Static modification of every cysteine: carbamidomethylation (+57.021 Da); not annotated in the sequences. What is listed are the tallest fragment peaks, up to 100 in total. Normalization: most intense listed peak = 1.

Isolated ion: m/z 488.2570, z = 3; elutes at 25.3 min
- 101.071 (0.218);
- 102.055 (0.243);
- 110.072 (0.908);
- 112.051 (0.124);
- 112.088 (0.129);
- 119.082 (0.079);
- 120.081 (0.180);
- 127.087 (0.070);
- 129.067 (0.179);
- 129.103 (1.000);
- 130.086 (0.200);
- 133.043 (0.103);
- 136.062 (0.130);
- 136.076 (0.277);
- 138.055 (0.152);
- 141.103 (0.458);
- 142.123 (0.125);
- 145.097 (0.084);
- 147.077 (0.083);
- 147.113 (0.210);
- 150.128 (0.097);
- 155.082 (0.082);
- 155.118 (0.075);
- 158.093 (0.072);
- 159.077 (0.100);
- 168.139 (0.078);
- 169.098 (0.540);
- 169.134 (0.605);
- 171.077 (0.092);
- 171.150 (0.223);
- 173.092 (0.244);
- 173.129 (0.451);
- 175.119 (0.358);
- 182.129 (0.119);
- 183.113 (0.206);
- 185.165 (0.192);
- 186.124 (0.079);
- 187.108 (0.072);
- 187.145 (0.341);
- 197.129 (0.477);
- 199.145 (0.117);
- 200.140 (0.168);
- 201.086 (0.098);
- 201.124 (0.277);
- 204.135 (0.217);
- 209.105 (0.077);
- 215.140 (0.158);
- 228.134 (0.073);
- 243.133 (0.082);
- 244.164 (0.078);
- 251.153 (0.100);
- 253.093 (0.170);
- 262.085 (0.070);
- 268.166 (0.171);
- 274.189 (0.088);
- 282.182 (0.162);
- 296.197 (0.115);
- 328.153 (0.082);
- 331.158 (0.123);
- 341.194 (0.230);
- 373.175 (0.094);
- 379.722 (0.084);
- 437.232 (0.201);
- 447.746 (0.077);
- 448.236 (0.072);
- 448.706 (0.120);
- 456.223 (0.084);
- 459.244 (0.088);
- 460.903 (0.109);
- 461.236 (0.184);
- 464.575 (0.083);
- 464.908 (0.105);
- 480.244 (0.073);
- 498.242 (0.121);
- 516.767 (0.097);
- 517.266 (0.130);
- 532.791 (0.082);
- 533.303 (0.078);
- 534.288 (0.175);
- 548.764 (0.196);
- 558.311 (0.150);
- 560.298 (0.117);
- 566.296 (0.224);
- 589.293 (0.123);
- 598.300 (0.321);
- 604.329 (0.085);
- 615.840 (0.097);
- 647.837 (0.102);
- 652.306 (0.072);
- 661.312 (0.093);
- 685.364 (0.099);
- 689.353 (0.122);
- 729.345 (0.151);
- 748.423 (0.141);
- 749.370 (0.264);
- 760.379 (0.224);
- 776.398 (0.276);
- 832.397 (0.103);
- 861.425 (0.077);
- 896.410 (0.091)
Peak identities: imm(H) (110.072); y1-H2O (129.103); y1-NH3 (130.086); a2 (141.103); y1 (147.113); b2 (169.098); y2-H2O (186.124); y2-NH3 (187.108); y2 (204.135); b3 (268.166); int. PVV (296.197); y3 (341.194); y8 2+ (448.706); y4 (456.223); y13 3+ (464.575); y13 3+ isotope (464.908); y9 2+ (498.242); y10-CH4SO 2+ (516.767); y10 2+ (548.764); y11-H2O 2+ (589.293); y11 2+ (598.300); y12 2+ (647.837); y7 (749.370); y8 (896.410)
Interpretation: APVVTVM(ox)GHVDHGK
Certainty: 99%
Other contenders: none found
PTMs: oxidation on M7 | Calculated monoisotopic mass: 1461.7398 Da | Matched intensity: 34% | Bond coverage: 11 of 13 | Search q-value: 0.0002 | Residues whose order the peaks leave open: G8-V10

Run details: enzyme=trypsin. MS instrument: Q Exactive | fragmentation: HCD.